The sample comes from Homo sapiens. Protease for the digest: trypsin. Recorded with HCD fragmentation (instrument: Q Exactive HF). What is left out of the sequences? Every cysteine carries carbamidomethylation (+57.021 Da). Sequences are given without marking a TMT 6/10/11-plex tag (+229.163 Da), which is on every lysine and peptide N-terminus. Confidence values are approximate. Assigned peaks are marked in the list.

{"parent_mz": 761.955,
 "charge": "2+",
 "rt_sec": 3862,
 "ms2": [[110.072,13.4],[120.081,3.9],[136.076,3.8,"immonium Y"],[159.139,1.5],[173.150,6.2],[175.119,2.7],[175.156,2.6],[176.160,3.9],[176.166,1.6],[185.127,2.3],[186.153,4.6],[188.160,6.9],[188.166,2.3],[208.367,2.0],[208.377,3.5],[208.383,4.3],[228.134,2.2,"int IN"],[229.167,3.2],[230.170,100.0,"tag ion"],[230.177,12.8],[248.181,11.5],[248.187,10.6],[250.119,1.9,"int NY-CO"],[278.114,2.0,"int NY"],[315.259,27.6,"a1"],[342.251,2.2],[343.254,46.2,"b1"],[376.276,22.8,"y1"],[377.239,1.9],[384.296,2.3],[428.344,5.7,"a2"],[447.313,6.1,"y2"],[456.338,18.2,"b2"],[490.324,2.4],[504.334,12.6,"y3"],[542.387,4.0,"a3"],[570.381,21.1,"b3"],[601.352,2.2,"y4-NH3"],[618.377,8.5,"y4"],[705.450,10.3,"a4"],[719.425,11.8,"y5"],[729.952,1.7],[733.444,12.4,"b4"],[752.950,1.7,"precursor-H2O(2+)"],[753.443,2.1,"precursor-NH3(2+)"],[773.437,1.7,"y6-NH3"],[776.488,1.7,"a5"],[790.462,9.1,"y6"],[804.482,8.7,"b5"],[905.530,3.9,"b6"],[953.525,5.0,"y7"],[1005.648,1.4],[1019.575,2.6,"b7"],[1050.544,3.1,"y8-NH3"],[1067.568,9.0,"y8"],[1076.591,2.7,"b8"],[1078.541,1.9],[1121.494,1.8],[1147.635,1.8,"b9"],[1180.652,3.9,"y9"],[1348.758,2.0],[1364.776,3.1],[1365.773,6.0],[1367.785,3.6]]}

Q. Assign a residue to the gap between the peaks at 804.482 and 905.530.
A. The gap amounts to 101.048; the matching residue is threonine (T) at residue mass 101.048.

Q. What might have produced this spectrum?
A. LINYATNGAK
Probability: 99%
Close rivals: none

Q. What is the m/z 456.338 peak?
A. m/z 456.338 = b2; the first 2 residues (LI), charge 1+.

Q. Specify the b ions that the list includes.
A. b1, b2, b3, b4, b5, b6, b7, b8 and b9.

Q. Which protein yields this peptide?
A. Spermatogenesis-associated protein 20 (SPATA20, Q8TB22), residues 528 to 537.